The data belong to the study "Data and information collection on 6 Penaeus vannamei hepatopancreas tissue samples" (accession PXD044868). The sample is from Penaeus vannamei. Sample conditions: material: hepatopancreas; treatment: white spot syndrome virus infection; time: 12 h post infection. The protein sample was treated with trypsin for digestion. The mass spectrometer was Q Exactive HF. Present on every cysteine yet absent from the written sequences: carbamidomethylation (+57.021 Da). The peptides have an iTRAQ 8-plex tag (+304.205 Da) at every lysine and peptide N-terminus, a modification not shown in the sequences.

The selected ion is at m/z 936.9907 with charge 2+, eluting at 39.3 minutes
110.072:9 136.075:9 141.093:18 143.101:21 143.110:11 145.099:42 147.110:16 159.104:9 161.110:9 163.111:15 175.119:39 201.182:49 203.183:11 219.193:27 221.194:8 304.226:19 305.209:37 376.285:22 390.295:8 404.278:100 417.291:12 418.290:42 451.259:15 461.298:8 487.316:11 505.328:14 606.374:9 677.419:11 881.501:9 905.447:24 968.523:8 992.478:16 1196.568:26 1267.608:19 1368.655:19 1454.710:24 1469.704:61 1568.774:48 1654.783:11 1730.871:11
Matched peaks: 175.119 [y1]; 451.259 [y3]; 905.447 [y7]; 992.478 [y8]; 1196.568 [y10]; 1267.608 [y11]; 1368.655 [y12]; 1469.704 [y13]; 404.278 [b1]; 505.328 [b2]; 606.374 [b3]; 677.419 [b4]; 881.501 [b6]; 968.523 [b7]; 487.316 [b2-18]; 376.285 [a1]; 136.075 [imm Y]
First choice: VTTAGFSPNNEYLR, probability 50%; VTTAGFSPNNEYIR, probability 50%
These differ only by I and L, which have the same mass.